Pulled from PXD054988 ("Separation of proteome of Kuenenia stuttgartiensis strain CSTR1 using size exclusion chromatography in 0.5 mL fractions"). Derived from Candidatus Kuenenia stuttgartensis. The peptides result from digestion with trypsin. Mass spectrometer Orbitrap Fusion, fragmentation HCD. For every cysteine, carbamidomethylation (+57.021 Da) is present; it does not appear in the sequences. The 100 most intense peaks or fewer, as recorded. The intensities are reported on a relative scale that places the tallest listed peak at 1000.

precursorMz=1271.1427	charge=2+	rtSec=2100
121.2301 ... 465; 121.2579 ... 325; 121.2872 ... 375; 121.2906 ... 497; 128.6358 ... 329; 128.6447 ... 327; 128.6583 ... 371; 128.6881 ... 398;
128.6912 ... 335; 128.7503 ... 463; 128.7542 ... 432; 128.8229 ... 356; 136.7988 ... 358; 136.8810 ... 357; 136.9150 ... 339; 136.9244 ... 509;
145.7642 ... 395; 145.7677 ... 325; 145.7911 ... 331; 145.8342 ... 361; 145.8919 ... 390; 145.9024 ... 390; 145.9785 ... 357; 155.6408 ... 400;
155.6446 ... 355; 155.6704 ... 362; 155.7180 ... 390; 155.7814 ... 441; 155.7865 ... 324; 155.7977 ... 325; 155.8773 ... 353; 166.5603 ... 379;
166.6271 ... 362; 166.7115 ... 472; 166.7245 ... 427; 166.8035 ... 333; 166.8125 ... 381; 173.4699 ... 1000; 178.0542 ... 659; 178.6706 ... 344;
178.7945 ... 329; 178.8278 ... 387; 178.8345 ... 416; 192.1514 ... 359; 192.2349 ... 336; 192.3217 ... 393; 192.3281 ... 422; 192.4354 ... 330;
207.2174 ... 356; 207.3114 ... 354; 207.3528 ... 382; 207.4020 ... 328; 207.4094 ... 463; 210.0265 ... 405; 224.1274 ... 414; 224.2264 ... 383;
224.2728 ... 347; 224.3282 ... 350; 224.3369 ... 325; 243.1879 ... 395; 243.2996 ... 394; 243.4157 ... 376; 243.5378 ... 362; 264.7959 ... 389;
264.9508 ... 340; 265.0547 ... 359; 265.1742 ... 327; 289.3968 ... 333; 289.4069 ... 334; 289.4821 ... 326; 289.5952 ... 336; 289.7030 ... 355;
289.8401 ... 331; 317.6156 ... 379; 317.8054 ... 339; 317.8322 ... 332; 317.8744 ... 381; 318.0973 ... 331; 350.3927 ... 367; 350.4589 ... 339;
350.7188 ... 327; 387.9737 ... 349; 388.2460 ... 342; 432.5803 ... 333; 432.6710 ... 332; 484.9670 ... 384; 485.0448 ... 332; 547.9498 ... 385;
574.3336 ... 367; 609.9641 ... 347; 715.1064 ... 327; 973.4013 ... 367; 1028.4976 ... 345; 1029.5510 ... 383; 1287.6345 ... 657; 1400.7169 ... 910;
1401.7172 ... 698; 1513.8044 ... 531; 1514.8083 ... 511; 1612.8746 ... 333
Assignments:
  574.3336 y6
  1028.4976 b9
  1029.5510 y10
  1287.6345 y12
  1400.7169 y13
  1401.7172 y13 iso1
  1513.8044 y14
  1514.8083 y14 iso1
  1612.8746 y15
ID: DLTENDIQVILEENNNLAGSALR, probability 0.90
Mods: none | Chemical formula: C106H177N31O41 | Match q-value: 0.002 | Observed mass: 2540.271 Da | Stretches of unproven order: D1-Q8, N14-L17, A18-R23